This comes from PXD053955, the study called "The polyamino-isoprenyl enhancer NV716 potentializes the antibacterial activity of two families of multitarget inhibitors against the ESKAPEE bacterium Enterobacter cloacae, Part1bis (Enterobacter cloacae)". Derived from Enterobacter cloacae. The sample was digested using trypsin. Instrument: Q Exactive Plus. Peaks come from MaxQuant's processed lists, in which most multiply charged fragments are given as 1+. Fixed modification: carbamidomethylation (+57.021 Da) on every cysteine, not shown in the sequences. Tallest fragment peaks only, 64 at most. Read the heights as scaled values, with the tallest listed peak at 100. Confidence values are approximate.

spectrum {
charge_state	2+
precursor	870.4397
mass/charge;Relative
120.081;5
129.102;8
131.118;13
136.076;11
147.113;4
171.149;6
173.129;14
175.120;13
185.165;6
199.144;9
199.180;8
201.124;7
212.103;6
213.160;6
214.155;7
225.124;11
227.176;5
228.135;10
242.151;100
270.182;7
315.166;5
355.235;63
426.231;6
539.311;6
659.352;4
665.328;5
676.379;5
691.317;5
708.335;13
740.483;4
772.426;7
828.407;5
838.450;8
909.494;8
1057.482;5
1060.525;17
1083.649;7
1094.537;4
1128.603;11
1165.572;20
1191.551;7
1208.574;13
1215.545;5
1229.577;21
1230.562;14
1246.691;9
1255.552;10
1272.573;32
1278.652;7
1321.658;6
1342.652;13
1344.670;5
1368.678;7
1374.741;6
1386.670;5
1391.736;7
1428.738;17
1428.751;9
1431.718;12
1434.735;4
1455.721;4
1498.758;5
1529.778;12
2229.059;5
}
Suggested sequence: IQLIGGTWYGGEM(ox)K(carb)K
Estimated probability: 0.85
Also possible: none close
Formula: C78H122N20O23S | Calculated mass: 1738.8712 Da | Mass error: -3.7 ppm | Backbone bonds with an ion: 7 of 14 | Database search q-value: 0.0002 | Observed mass: 1738.865 Da | Stretches of unproven order: I1-Q2, G6-T7, W8-Y9, G10-K14
Explained peaks: 242.151 b2, 355.235 b3, 1272.573 y11, 708.335 y6, 1208.574 y11-CH4SO, 1529.778 b14-CH4SO, 136.076 imm. Y, 225.124 b2-NH3, 1255.552 y11-NH3, 228.135 internal IGG, 838.450 p-CH4SO 2+, 199.180 internal LI-CO, 129.102 y1-H2O, 214.155 a2, 1321.658 y12-CH4SO, 1057.482 y8, 1215.545 y10, 227.176 internal LI, 691.317 y6-NH3, 147.113 y1, 1434.735 y13-CH4SO, 1094.537 y9-CH4SO